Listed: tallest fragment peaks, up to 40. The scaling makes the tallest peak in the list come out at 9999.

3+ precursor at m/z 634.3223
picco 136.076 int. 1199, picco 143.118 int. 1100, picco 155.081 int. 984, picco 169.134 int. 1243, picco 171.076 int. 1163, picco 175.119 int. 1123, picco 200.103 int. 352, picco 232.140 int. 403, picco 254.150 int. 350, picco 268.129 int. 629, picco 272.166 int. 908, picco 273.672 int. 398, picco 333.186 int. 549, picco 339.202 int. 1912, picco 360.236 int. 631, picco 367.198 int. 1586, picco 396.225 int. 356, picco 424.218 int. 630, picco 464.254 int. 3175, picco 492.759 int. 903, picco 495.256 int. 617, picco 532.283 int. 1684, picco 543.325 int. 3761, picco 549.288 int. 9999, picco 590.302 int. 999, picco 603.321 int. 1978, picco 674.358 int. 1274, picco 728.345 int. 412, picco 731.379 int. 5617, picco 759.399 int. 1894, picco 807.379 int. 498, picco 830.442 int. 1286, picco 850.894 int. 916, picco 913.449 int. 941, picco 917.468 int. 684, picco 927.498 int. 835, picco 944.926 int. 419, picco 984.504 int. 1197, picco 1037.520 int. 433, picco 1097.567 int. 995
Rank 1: YGVRNPPEASASEPIASR (confidence 99%)
Error: +0.6 ppm; Intensity explained: 25%; Bond coverage: 9 of 17; Protein's organism: Mus musculus; Observed mass: 1899.945 Da
Annotation: immonium Y 136.076 | y1 175.119 | y5++ 272.166 | y3 333.186 | y5 543.325 | b5 590.302 | b14++ 728.345 | y7 759.399 | y8 830.442 | b8 913.449 | y9 917.468

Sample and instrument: In terms of species, the sample is from Mus musculus. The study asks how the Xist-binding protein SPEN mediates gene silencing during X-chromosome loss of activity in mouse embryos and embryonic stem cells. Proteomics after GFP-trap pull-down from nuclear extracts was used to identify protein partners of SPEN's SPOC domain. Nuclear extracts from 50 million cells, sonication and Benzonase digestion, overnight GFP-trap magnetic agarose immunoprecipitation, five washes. Experimental condition: material: nuclear extract; extract: GFP-trap immunoprecipitate. Digestion enzyme: trypsin. The spectra come from Q Exactive HF-X, and fragmentation was by HCD.